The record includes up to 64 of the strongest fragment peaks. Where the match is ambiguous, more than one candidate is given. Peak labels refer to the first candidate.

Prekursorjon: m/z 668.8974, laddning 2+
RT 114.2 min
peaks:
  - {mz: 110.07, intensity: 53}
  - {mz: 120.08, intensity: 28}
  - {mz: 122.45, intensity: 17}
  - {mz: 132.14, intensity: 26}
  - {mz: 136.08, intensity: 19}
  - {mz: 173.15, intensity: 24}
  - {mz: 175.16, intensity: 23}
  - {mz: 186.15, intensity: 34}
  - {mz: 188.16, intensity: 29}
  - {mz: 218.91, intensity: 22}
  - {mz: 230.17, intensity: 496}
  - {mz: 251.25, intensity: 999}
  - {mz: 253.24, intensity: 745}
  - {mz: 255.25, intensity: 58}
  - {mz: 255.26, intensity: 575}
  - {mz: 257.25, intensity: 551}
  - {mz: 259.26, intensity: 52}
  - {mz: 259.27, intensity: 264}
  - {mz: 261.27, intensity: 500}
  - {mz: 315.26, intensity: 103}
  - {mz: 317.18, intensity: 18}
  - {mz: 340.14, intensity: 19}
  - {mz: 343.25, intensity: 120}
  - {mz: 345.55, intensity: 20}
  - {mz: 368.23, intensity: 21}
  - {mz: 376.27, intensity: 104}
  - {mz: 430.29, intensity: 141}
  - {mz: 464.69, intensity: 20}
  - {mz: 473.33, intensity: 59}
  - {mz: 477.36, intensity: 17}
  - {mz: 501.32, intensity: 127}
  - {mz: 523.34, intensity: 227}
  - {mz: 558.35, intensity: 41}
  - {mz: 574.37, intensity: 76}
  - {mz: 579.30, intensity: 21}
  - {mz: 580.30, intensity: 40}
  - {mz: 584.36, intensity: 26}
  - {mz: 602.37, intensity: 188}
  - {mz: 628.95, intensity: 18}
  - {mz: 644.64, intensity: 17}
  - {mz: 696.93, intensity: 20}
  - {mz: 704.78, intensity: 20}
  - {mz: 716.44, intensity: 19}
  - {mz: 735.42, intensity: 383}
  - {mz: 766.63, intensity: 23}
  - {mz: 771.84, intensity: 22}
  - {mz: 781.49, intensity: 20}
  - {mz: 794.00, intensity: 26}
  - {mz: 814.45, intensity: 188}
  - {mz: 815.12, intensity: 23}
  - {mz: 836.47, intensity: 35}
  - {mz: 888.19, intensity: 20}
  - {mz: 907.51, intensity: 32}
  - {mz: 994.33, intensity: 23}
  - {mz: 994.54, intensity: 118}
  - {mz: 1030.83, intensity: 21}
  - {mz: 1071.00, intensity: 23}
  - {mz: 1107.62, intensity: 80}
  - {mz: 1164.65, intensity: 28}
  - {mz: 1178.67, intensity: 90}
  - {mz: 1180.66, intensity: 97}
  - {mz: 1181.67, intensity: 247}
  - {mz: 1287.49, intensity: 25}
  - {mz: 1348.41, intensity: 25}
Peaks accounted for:
376.27  y1 +K[+229.1629]
523.34  y2 +F
735.42  y4 +PD
836.47  y5 +T
907.51  y6 +A
994.54  y7 +S
343.25  b1 +[+229.1629]-L
430.29  b2 +S
501.32  b3 +A
602.37  b4 +T
814.45  b6 +PD
584.36  b4-H2O
315.26  a1
473.33  a3
574.37  a4
120.08  F immonium
230.17  cleaved tag
ID: [+229.1629]-LSATPDFK[+229.1629]
Match probability: 99%
Other possibilities: none
Elemental formula: C56[13C]8H103N11[15N]2O17; Error: -0.1 ppm; Explained intensity: 32%; From protein: Creatine kinase (MGAL_10B074657, A0A8B6CKS3); Taxon: Mytilus galloprovincialis

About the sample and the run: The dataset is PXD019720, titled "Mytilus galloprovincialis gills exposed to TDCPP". Sampled organism(s): Mytilus galloprovincialis. Experimental condition: run type: fraction series; material: gills; mixed conditions: control, solvent control (acetone) and TDCPP 10 µg/L at 7 and 28 days; extract: high pH reversed-phase peptide fraction; fraction: fraction 5. The digest was prepared with trypsin. Run on LTQ Orbitrap Elite.